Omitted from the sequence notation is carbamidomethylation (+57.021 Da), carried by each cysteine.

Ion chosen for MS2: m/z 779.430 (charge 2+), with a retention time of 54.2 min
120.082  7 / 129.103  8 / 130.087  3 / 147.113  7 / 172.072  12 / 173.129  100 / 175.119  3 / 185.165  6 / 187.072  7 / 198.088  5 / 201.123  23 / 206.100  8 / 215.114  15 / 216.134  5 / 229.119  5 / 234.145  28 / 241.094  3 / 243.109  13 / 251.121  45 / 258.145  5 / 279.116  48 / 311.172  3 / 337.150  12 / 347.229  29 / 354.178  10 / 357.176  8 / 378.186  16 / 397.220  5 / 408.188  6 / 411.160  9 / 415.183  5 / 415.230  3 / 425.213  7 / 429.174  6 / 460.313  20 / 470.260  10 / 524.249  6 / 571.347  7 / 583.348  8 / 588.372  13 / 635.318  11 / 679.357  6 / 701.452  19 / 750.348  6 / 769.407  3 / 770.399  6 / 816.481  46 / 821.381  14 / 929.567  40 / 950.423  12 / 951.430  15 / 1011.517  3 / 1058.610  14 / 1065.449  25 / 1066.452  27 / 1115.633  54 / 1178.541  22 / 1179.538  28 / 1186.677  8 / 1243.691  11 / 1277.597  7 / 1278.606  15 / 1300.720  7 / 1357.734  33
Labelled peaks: y1-H2O (129.103); y1-NH3 (130.087); y1 (147.113); GGG internal (172.072); a2 (173.129); GE internal (187.072); b2 (201.123); y2-H2O (216.134); ID internal (229.119); y2 (234.145); GGGA internal (243.109); b3 (258.145); y3 (347.229); b5-H2O (354.178); DLQ internal (357.176); GEID internal (415.183); b6-H2O (425.213); y4 (460.313); IDLQ internal (470.260); y5-NH3 (571.347); y5 (588.372); y6 (701.452); y7 (816.481); y8 (929.567); y9 (1058.610); y10 (1115.633); y11 (1186.677); y12 (1243.691); y13 (1300.720); y14 (1357.734)
Assignment: SIGGGAGEIDLQILSK (prob. 99%)
Modifications: none | Elemental formula: C67H116N18O24 | Intensity explained: 57% | Bonds covered: 14 of 15 | Species: Homo sapiens | Residues the ladder does not order: S1-I2

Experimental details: The specimen is from Homo sapiens. Fragmentation = HCD.